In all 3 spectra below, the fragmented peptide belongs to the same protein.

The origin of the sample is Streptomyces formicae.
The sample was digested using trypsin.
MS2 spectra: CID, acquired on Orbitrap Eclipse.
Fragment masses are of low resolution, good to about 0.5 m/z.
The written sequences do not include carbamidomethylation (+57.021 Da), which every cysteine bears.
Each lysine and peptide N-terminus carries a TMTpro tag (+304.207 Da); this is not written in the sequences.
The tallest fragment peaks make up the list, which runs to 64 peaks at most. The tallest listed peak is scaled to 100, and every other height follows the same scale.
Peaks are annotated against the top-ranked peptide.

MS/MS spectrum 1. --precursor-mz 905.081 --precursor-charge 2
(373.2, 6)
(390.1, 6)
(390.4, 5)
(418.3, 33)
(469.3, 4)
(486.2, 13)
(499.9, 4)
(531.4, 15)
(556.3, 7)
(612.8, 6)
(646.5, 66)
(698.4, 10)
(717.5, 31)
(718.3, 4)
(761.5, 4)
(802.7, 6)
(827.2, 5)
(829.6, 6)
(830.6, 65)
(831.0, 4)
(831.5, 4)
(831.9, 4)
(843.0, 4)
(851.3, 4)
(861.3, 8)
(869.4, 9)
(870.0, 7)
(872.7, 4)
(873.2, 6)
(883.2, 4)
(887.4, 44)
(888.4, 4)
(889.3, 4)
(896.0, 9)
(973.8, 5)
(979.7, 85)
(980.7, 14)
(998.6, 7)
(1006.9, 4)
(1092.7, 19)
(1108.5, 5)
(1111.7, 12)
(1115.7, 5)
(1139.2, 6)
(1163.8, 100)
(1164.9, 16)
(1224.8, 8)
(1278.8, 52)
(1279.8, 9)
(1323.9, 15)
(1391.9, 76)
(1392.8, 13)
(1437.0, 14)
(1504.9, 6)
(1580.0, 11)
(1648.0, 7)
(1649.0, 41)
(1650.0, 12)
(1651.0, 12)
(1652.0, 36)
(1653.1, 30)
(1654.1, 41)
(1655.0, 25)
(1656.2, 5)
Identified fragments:
373.2: y3
390.4: a1
418.3: b1
469.3: y4-17
486.2: y4
531.4: b2
646.5: b3
698.4: y6
717.5: b4
718.3: b4 M+1
802.7: a5
830.6: b5
896.0: precursor-18(2+)
979.7: y9
980.7: y9 M+1
998.6: b7
1092.7: y10
1111.7: b8
1163.8: y11
1164.9: y11 M+1
1224.8: b9
1278.8: y12
1279.8: y12 M+1
1323.9: b10
1391.9: y13
1392.8: y13 M+1
1437.0: b11
Peptide call: LLDALPALLVLPTR
Certainty: very high, 99%
Alternatives: nothing close

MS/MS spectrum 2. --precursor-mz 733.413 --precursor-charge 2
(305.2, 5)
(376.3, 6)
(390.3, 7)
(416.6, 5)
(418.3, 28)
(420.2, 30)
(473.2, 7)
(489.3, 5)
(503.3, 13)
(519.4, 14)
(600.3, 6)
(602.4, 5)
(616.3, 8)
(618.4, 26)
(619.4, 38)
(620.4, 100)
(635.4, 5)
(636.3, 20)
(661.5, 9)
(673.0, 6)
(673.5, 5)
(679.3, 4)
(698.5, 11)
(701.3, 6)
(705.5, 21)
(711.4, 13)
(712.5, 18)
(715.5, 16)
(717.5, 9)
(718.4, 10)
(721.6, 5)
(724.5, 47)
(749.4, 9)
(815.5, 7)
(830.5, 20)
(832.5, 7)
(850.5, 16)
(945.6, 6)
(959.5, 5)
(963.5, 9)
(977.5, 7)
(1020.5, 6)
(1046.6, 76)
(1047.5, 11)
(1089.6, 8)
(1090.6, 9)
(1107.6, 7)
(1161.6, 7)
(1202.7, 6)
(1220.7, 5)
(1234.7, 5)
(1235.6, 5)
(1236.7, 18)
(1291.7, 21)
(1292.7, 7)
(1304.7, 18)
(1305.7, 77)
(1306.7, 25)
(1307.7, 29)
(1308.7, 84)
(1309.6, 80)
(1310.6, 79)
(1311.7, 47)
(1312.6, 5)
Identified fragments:
420.2: b1
489.3: b2-18
503.3: y5
616.3: y6
618.4: b3-18
636.3: b3
717.5: y7
724.5: precursor-18(2+)
749.4: b4
830.5: y8
832.5: b5-18
850.5: b5
945.6: b6-18
959.5: y9
963.5: b6
1020.5: b7
1046.6: y10
1047.5: y10 M+1
1089.6: b8-18
1107.6: b8
1202.7: b9-18
1220.7: b9
1291.7: b10
1292.7: b10 M+1
Peptide call: DSELTIGSIAR
Certainty: very high, 99%
Alternatives: nothing close

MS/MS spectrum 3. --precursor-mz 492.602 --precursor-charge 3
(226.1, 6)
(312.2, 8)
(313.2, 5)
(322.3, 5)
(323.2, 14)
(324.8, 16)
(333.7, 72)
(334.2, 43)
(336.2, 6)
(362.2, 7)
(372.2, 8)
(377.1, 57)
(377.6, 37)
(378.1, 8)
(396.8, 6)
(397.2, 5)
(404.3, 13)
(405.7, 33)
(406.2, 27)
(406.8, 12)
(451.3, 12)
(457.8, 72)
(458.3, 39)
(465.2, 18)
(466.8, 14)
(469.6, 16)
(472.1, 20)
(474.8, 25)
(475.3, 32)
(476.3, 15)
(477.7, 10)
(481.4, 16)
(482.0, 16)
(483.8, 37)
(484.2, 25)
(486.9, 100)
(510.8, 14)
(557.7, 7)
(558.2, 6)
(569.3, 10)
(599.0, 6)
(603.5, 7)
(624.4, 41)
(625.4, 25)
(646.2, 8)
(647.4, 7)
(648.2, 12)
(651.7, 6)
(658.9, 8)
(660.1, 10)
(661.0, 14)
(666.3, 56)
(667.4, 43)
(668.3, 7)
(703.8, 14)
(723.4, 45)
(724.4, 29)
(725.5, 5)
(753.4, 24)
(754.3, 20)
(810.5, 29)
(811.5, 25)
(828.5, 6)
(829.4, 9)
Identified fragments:
312.2: y2
333.7: y5(2+)
377.1: y6(2+)
396.8: b5-18(2+)
404.3: b1
405.7: b5(2+)
486.9: precursor-18(3+)
569.3: y4
624.4: b3
666.3: y5
723.4: b4
753.4: y6
810.5: b5
Peptide call: VYGVSPQEHR
Certainty: very high, 99%
Alternatives: nothing close

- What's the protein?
  Transcriptional regulator, AraC family (KY5_6353, A0A291QI27).

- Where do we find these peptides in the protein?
  LLDALPALLVLPTR (121-134), DSELTIGSIAR (255-265), VYGVSPQEHR (282-291).

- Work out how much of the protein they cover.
  The protein has 295 residues and they cover 35 of them (12%).